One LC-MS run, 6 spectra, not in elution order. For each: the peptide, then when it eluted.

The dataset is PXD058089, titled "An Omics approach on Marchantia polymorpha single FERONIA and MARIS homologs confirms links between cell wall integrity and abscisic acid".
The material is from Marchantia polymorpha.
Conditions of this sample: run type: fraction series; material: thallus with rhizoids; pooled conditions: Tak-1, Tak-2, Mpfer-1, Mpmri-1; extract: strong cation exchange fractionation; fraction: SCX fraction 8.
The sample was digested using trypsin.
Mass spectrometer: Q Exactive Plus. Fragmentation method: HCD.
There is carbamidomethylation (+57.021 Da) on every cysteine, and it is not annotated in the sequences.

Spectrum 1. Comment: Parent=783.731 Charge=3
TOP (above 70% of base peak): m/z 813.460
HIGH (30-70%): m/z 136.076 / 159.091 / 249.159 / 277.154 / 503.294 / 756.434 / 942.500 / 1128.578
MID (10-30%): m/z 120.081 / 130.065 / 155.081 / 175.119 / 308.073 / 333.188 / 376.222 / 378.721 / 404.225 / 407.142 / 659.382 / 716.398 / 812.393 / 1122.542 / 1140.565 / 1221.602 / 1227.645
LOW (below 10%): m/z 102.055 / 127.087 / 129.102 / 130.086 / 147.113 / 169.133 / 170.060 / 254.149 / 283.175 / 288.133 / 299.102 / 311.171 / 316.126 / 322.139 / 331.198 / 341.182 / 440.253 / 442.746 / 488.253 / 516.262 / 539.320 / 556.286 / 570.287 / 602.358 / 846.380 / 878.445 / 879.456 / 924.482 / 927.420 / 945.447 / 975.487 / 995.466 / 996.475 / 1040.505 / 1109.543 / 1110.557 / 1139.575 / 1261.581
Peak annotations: 102.055 (immonium E); 127.087 (int. GP-CO); 136.076 (immonium Y); 155.081 (int. GP); 159.091 (immonium W); 175.119 (y1); 249.159 (a2); 254.149 (int. GPV); 277.154 (b2); 288.133 (int. WE-CO); 308.073 (int. CM[Oxidation]); 311.171 (int. GPGV); 316.126 (int. WE); 333.188 (y3); 341.182 (int. VSGP); 376.222 (b3); 378.721 (y8^2+); 404.225 (y4); 407.142 (int. VCM[Oxidation]); 503.294 (y5); 602.358 (y6); 659.382 (y7); 716.398 (b7); 756.434 (y8); 813.460 (y9); 924.482 (y10-H2O); 942.500 (y10); 975.487 (b9); 1128.578 (y11); 1221.602 (b11); 1227.645 (y12)
Candidate sequences: {"YIVSGPVVCM[Oxidation]VWEGPGVVASAR": "99%"}
Elution time: 86.6 minutes

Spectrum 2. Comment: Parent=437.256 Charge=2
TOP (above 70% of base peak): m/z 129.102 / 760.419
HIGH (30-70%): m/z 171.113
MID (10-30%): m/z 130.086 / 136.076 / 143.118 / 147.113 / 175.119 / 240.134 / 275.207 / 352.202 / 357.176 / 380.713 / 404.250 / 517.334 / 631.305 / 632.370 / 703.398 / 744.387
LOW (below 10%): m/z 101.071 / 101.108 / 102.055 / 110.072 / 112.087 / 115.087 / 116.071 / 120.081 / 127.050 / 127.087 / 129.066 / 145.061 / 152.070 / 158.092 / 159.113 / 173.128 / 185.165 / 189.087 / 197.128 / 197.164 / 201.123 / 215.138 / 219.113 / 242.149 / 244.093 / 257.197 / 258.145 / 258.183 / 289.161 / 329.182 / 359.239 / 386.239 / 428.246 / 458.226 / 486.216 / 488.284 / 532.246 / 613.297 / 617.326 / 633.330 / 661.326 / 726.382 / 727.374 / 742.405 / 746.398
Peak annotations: 101.071 (int. GA-CO); 101.108 (immonium K); 102.055 (immonium E); 129.066 (int. GA); 129.102 (y1-H2O); 130.086 (y1-NH3); 143.118 (a2); 147.113 (y1); 171.113 (b2); 240.134 (int. EK-H2O); 242.149 (b3); 244.093 (int. GAD); 257.197 (y2-H2O); 258.145 (int. EK); 258.183 (y2-NH3); 275.207 (y2); 329.182 (a4); 352.202 (y6^2+); 357.176 (b4); 380.713 (y7^2+); 386.239 (y3-H2O); 404.250 (y3); 428.246 (precursor-H2O^2+); 517.334 (y4); 703.398 (y6); 742.405 (y7-H2O); 760.419 (y7)
Candidate sequences: {"LGADIEKK": "99%"}
Elution time: 17.3 minutes

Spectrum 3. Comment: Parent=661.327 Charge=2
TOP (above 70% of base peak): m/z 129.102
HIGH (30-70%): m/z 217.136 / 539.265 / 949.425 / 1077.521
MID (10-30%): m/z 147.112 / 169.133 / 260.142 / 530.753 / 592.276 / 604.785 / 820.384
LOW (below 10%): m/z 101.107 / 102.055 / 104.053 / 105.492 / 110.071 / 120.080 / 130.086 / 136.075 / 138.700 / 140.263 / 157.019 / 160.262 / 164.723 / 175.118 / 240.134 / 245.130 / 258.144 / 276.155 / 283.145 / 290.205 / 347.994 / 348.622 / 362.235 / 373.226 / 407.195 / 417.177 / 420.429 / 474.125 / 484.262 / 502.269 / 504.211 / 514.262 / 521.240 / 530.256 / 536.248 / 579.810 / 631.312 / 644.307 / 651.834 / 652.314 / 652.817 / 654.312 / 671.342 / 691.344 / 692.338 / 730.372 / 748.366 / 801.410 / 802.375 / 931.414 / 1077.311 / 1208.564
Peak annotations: 101.107 (immonium K); 102.055 (immonium E); 104.053 (immonium M); 129.102 (y1-H2O); 130.086 (y1-NH3); 147.112 (y1); 217.136 (a2); 245.130 (b2); 258.144 (y2-H2O); 260.142 (int. MK); 276.155 (y2); 373.226 (b3); 407.195 (y3); 484.262 (b4-H2O); 502.269 (b4); 504.211 (y4-NH3); 521.240 (y4); 530.256 (y9-H2O^2+); 530.753 (y9-NH3^2+); 539.265 (y9^2+); 592.276 (y5); 604.785 (y10^2+); 631.312 (b5); 652.314 (precursor-H2O^2+); 652.817 (precursor-NH3^2+); 691.344 (y6); 730.372 (b6); 801.410 (b7); 802.375 (y7-H2O); 820.384 (y7); 931.414 (y8-H2O); 949.425 (y8); 1077.521 (y9); 1208.564 (y10)
Candidate sequences: {"LMKEEVANMEK": "99%"}
Elution time: 37.6 minutes

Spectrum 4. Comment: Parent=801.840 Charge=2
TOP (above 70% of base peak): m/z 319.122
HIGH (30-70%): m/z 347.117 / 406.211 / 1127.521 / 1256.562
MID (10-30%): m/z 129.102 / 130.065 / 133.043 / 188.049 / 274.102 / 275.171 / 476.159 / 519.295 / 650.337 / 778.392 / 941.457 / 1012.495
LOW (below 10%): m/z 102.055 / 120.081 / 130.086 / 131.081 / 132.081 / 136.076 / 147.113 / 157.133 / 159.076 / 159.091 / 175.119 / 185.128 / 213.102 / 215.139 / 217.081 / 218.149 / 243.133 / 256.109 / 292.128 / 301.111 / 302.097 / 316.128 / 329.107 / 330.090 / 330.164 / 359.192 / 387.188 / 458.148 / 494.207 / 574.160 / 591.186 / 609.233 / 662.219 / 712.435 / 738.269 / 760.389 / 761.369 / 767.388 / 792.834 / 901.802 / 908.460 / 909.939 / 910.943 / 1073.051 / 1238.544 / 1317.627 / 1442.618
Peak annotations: 102.055 (immonium E); 129.102 (y1-H2O); 130.086 (y1-NH3); 133.043 (a1); 136.076 (immonium Y); 147.113 (y1); 159.091 (immonium W); 218.149 (y2); 275.171 (y3); 292.128 (int. YQ); 316.128 (int. WE); 319.122 (a2); 329.107 (b2-H2O); 347.117 (b2); 406.211 (y4); 458.148 (b3-H2O); 476.159 (b3); 494.207 (int. AYQM); 519.295 (y5); 591.186 (b4); 650.337 (y6); 662.219 (b5); 761.369 (y7-NH3); 778.392 (y7); 792.834 (precursor-H2O^2+); 941.457 (y8); 1012.495 (y9); 1127.521 (y10); 1238.544 (y11-H2O); 1256.562 (y11)
Candidate sequences: {"CWEDAYQMIMGAK": "99%"}
Elution time: 88.3 minutes

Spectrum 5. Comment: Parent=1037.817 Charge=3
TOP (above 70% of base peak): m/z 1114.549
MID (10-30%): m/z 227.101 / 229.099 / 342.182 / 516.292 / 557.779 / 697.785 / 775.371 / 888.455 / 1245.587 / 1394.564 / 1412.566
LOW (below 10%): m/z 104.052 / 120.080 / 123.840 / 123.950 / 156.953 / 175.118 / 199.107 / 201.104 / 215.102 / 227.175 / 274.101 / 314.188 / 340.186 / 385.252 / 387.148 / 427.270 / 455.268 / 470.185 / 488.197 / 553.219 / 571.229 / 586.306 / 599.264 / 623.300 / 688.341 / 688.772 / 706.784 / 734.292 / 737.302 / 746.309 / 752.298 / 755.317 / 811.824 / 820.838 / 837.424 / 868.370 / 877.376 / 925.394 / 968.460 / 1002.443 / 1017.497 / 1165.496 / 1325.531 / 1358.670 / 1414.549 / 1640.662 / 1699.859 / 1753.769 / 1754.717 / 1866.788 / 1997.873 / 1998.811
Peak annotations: 104.052 (immonium M); 120.080 (immonium F); 175.118 (y1); 199.107 (int. PE-CO); 201.104 (int. PM-CO); 215.102 (b2); 227.101 (int. PE); 227.175 (int. LL); 229.099 (int. PM); 274.101 (int. TDG); 340.186 (int. PEI); 342.182 (int. PML); 385.252 (y3); 387.148 (b4); 455.268 (int. PMLL); 470.185 (b5-H2O); 488.197 (b5); 516.292 (y4); 557.779 (y10^2+); 571.229 (b6-H2O); 586.306 (int. PMLLM); 599.264 (int. PEISGD); 623.300 (y11^2+); 688.341 (y6); 697.785 (b13-H2O^2+); 706.784 (b13^2+); 734.292 (b7-H2O); 746.309 (b14-H2O^2+); 752.298 (b7); 755.317 (b14^2+); 775.371 (y7); 811.824 (b15-H2O^2+); 820.838 (b15^2+); 868.370 (b16-H2O^2+); 877.376 (b16^2+); 888.455 (y8); 1017.497 (y9); 1114.549 (y10); 1245.587 (y11); 1325.531 (b12); 1358.670 (y12); 1394.564 (b13-H2O); 1412.566 (b13); 1640.662 (b15); 1699.859 (y15); 1997.873 (b18)
Candidate sequences: {"[Acetyl]-ATDGTTYFMSHASPMLLMPEISGDMPLR": "99%"}
Elution time: 98.8 minutes

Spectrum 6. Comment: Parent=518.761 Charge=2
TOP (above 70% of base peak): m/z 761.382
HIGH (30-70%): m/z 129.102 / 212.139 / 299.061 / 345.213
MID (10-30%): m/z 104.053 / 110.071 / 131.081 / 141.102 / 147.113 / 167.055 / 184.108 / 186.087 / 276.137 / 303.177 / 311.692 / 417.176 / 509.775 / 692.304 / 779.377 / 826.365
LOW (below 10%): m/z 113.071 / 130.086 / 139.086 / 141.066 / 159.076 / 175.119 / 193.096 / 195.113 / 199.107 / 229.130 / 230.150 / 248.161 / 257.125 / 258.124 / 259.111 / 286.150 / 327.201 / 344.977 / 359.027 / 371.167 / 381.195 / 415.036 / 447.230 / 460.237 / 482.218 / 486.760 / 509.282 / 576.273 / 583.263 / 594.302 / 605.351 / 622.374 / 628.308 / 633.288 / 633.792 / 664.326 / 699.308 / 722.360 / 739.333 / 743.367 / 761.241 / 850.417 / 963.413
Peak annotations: 104.053 (immonium M); 129.102 (y1-H2O); 130.086 (y1-NH3); 147.113 (y1); 212.139 (b2-CH4SO); 230.150 (y2-H2O); 248.161 (y2); 258.124 (b2-H2O); 259.111 (b2-NH3); 276.137 (b2); 327.201 (y3-H2O); 345.213 (y3); 381.195 (y7^2+); 417.176 (int. PGFD); 460.237 (y4); 486.760 (precursor-CH4SO^2+); 628.308 (b6-CH4SO); 664.326 (y6); 692.304 (b6); 743.367 (y7-H2O); 761.382 (y7)
Candidate sequences: {"M[Oxidation]KPGFDPTK": "99%"}
Elution time: 21.7 minutes